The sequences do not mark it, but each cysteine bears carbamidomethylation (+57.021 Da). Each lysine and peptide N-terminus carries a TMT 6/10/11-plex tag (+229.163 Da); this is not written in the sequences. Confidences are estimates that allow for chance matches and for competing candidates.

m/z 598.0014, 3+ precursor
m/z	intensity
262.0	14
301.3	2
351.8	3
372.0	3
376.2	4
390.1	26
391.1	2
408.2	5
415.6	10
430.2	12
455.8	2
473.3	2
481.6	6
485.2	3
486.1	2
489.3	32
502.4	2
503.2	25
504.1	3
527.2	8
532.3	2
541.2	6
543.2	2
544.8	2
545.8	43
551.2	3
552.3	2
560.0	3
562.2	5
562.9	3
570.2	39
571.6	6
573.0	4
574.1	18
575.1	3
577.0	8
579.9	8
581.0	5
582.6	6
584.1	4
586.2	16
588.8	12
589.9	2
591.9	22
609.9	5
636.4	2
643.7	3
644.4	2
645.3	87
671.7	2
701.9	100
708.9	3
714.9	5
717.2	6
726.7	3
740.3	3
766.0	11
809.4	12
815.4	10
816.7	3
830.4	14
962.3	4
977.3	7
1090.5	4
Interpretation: NSAASGLFIQAIQSR (very strong, 99%)
PTMs: only the fixed ones; Molecular formula: C75[13C]4H131N22[15N]O24; Calculated monoisotopic mass: 1790.9842 Da; Matched intensity: 67%; Bond coverage: 9 of 14; Protein's organism: Mus musculus
Labelled peaks:
262.0,y(2)+
390.1,y(3)+
503.2,y(4)+
574.1,y(5)+
815.4,y(7)+
408.2,y(7)++
481.6,y(8)++
717.2,b(6)+
830.4,b(7)+
415.6,b(7)++
489.3,b(8)++
1090.5,b(9)+
545.8,b(9)++
645.3,b(11)++
701.9,b(12)++
766.0,b(13)++
809.4,b(14)++
591.9,prec-H2O+++
391.1,y(3)+ 13C
504.1,y(4)+ 13C
575.1,y(5)+ 13C

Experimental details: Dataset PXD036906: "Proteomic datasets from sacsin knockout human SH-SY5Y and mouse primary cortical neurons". The material is from Mus musculus. Digestion protease: trypsin. Frag. method: CID. Fragment m/z values are accurate only to about 0.5.